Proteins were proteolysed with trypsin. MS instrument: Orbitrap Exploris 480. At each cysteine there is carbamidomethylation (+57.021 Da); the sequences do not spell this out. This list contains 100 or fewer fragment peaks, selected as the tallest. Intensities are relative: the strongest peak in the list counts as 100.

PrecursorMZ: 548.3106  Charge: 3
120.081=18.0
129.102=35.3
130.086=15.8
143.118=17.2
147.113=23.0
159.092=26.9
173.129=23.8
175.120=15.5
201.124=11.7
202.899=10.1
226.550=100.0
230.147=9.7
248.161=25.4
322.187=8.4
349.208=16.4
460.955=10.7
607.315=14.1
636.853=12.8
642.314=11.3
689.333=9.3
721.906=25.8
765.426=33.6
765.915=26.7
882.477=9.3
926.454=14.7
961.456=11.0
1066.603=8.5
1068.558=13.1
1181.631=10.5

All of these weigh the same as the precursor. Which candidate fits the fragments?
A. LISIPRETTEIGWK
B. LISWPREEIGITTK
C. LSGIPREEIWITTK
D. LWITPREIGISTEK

Option C: LSGIPREEIWITTK.

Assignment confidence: confident
Identified fragments: y1-H2O+ at 129.102, y1-NH3+ at 130.086, y1+ at 147.113, Imm-W at 159.092, a2+ at 173.129, b2+ at 201.124, a3+ at 230.147, y2+ at 248.161, y3+ at 349.208, y10++ at 636.853, y12++ at 721.906, y13++ at 765.426, b8+ at 882.477, b10+ at 1181.631